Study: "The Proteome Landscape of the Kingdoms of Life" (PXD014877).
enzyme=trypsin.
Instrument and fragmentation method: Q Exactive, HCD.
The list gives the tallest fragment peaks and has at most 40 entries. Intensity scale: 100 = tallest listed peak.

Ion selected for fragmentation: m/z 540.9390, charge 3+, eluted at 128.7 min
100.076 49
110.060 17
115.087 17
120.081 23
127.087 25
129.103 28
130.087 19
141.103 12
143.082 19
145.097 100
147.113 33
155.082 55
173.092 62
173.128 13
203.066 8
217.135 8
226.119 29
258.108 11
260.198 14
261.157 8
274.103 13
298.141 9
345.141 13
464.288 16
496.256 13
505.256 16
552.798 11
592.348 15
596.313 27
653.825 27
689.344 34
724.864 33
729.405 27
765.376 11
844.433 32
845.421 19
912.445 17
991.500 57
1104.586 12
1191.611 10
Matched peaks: {"115.087": "AA-CO internal", "120.081": "F immonium", "129.103": "y1-H2O", "130.087": "y1-NH3", "143.082": "AA internal", "145.097": "a2", "147.113": "y1", "155.082": "b2-H2O", "173.092": "b2", "203.066": "DS internal", "226.119": "b3-H2O", "258.108": "AAD internal", "260.198": "y2", "274.103": "ADS internal", "345.141": "AADS internal", "464.288": "y4", "496.256": "y8 2+", "552.798": "y9 2+", "592.348": "y5", "596.313": "y10 2+", "653.825": "y11 2+", "689.344": "y12 2+", "724.864": "y13 2+", "729.405": "y6", "844.433": "y7", "991.500": "y8", "1104.586": "y9", "1191.611": "y10"}
First choice: ATAADSLFDHQGFLK - 99%
Formula: C73H109N19O23; Calculated monoisotopic mass: 1619.7944 Da; Precursor error: +0.5 ppm; Share of listed intensity explained: 79%; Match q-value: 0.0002; From protein: DENN domain containing 4C (DENND4C, A0A8V0YX50); Observed mass: 1619.795 Da; Order taken from the database: A1-T2, G12-F13